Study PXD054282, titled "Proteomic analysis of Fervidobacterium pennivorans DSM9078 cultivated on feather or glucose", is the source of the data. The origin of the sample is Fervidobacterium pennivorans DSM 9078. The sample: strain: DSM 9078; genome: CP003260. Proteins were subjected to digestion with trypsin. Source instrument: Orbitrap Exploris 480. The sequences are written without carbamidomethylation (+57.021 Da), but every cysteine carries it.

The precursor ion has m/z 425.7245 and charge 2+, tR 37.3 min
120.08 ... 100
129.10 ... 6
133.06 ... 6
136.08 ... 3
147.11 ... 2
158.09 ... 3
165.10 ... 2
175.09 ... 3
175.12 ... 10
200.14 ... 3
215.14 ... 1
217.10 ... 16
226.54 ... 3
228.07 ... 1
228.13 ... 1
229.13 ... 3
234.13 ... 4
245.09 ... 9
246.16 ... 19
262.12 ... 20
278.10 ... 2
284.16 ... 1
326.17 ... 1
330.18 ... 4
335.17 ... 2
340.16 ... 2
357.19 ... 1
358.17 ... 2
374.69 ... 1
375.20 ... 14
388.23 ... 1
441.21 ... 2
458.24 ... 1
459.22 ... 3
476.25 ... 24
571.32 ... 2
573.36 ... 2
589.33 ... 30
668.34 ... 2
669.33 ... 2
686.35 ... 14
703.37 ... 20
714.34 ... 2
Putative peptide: FNLTEAR - firm
Mods: none | Chemical formula: C37H59N11O12 | Monoisotopic mass: 849.4345 Da | Precursor error: -0.0 ppm | Intensity explained: 77% | Bond coverage: 5 of 6 | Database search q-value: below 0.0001 | Protein match: ABC-type dipeptide transport system, periplasmic component (Ferpe_2007, H9UEW1) | Order not shown by the fragments: L3-T4
Explained peaks: 120.08 (imm F) | 589.33 (y5) | 476.25 (b4) | 262.12 (b2) | 703.37 (y6) | 246.16 (y2) | 686.35 (y6-NH3) | 175.12 (y1) | 245.09 (b2-NH3) | 234.13 (a2) | 229.13 (y2-NH3) | 200.14 (int. NL-CO) | 158.09 (y1-NH3) | 459.22 (b4-NH3) | 571.32 (y5-H2O) | 358.17 (b3-NH3) | 458.24 (b4-H2O) | 228.13 (int. NL) | 215.14 (int. LT) | 357.19 (b3-H2O)